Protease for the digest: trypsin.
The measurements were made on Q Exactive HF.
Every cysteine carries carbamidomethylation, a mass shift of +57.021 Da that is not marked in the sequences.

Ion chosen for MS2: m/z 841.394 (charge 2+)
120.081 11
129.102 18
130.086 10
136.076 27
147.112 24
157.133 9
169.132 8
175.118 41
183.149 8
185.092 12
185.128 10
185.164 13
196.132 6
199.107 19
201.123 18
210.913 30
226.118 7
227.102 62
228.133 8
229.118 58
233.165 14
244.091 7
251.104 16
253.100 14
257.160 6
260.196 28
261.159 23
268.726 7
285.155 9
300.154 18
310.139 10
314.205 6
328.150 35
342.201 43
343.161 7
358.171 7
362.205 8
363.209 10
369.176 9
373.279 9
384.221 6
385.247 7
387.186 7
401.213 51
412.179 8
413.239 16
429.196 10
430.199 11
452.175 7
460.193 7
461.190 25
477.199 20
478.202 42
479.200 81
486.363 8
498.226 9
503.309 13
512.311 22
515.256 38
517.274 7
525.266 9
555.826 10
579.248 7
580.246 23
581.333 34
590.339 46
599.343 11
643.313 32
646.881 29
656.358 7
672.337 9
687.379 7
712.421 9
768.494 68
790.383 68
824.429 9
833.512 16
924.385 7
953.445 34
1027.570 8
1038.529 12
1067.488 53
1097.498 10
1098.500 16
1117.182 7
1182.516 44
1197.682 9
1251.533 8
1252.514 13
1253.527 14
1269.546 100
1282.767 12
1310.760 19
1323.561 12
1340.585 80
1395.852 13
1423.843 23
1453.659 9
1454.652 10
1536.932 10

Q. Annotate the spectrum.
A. 120.081 imm. F | 136.076 imm. Y | 175.118 y_1 | 201.123 a_2 | 229.118 b_2 | 300.154 internal DIA | 314.205 a_3 | 342.201 b_3 | 387.186 internal DIAS | 401.213 y_3 | 413.239 b_4 | 498.226 y_4-NH3 | 515.256 y_4 | 643.313 y_5 | 790.383 y_6 | 953.445 y_7 | 1067.488 y_8 | 1182.516 y_9 | 1251.533 y_10-H2O | 1252.514 y_10-NH3 | 1253.527 y_10-NH3 iso1 | 1269.546 y_10 | 1323.561 y_11-NH3 | 1340.585 y_11 | 1453.659 y_12 | 1454.652 y_12 iso1

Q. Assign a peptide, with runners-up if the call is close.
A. LDIASDNYFQNPER
Confidence: 0.99

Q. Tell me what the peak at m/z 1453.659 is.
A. At m/z 1453.659: y_12, corresponding to the last 12 residues (IASDNYFQNPER), charge 1+.

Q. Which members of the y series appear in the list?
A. y1, y3, y4, y5, y6, y7, y8, y9, y10, y11 and y12.

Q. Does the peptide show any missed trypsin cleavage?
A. Count: 0.